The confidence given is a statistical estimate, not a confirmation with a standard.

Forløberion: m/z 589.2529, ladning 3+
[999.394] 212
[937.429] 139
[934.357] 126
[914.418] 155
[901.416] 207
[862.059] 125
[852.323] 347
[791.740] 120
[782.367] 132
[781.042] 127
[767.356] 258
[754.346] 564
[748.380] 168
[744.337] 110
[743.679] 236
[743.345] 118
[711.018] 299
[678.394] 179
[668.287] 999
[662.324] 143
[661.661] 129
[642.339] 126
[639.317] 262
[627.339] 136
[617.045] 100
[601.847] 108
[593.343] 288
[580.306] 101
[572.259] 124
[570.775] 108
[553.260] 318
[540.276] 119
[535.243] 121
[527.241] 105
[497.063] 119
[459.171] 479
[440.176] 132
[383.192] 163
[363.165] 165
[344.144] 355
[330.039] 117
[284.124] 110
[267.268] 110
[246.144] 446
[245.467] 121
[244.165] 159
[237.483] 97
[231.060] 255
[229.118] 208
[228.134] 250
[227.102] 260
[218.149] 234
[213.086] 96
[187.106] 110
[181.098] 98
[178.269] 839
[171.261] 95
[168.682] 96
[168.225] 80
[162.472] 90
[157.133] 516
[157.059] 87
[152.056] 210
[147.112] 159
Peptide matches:
  NRADS(+79.97)LDFVDGYDAK [0.99]
PTMs: phosphorylation on S5; Molecular formula: C72H109N20O30P; Theoretical neutral mass: 1764.7356 Da; Error: +0.7 ppm; Explained intensity: 28%; Bond coverage: 6 of 14; Measured neutral mass: 1764.737 Da; Residues whose order the peaks leave open: N1-D7, G11-D13
Assigned peaks:
147.112 → y1
218.149 → y2
553.260 → y5
639.317 → b6-H3PO4
668.287 → y6
754.346 → b7-H3PO4
767.356 → y7
852.323 → b7
901.416 → b8-H3PO4
914.418 → y8
999.394 → b8

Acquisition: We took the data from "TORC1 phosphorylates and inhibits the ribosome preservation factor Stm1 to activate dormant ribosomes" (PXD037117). The study covers Saccharomyces cerevisiae and Homo sapiens. Recorded for this sample: extract: phosphopeptides (Fe(III)-IMAC enrichment). Data were collected on Orbitrap Fusion Lumos.